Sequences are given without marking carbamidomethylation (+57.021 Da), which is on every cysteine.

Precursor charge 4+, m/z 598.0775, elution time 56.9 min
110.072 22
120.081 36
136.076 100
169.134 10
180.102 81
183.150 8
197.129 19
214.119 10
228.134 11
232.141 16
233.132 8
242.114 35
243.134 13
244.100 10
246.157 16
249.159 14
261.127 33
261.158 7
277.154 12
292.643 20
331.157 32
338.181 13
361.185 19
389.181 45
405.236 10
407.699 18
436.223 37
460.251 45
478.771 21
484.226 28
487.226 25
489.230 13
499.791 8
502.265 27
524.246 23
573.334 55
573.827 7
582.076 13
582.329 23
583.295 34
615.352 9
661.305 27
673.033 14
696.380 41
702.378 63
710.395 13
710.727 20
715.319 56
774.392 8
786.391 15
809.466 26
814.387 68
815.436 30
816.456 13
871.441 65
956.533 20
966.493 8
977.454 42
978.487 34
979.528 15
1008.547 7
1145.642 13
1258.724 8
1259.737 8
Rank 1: LM(+15.99)LNLIRPQYFIPIHGEYR
Match confidence: good
Chemical formula: C112H173N29O27S
Calculated monoisotopic mass: 2388.2776 Da
Matched intensity: 34%
From protein: Ribonuclease J (rnj, A0ABT6TJX5)
Residues the ladder does not order: L1-M2, N4-I12, G16-E17, Y18-R19
Ions assigned: 110.07 is H immonium, 120.08 is F immonium, 136.08 is Y immonium, 197.13 is b2-CH4SO, 233.13 is a2, 261.13 is b2, 331.16 is y5(2+), 338.18 is y2, 389.18 is PQY internal, 436.22 is y7(2+), 524.25 is y4, 582.08 is prec-CH4SO(4+), 582.33 is prec-CH4SO(4+) isotope, 661.31 is y5, 710.40 is y17(3+), 710.73 is y17(3+) isotope, 774.39 is y6, 871.44 is y7, 1008.55 is y16(2+)
Probably co-isolated: RGDSAPMVYLELVDRA (3+), giving 246.16 is y2, 361.19 is y3, 460.25 is y4, 487.23 is b5, 573.33 is y5, 702.38 is y6, 715.32 is b7, 814.39 is b8, 977.45 is b9

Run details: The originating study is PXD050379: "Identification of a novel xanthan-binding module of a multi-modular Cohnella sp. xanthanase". Species sampled: Cohnella sp. Protease used: trypsin. MS/MS on Q Exactive HF, fragmentation by HCD.